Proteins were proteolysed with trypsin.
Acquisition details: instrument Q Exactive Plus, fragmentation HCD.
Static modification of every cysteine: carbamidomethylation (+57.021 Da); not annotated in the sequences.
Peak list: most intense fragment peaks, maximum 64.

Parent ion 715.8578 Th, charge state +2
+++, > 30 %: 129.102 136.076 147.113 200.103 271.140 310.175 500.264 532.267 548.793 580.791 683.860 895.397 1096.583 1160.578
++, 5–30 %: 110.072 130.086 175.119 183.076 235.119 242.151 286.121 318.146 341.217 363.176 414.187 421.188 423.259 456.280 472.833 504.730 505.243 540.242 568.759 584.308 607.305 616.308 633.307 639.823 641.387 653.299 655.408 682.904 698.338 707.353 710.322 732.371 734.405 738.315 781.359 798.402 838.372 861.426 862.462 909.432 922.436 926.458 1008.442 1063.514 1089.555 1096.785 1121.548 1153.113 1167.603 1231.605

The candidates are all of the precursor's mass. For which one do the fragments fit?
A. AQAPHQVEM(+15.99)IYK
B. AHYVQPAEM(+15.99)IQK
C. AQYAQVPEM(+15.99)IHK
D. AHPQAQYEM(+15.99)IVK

Answer A: AQAPHQVEM(+15.99)IYK.

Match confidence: near certain, 99%
Fragment assignments: immonium H 110.072, y1-H2O 129.102, y1-NH3 130.086, immonium Y 136.076, y1 147.113, b2-NH3 183.076, b2 200.103, internal PH 235.119, b3 271.140, y2 310.175, internal PHQ 363.176, y3 423.259, y8-CH4SO++ 500.264, b9++ 504.730, b5 505.243, y8++ 532.267, y9-CH4SO++ 548.793, y9++ 580.791, y10-CH4SO++ 584.308, y10-H2O++ 607.305, y10++ 616.308, b6 633.307, precursor-CH4SO++ 683.860, precursor-NH3++ 707.353, b7 732.371, y6-CH4SO 734.405, y6 798.402, b8 861.426, y7-CH4SO 862.462, y7-NH3 909.432, y7 926.458, b9 1008.442, y8 1063.514, b10 1121.548, y9 1160.578, y10 1231.605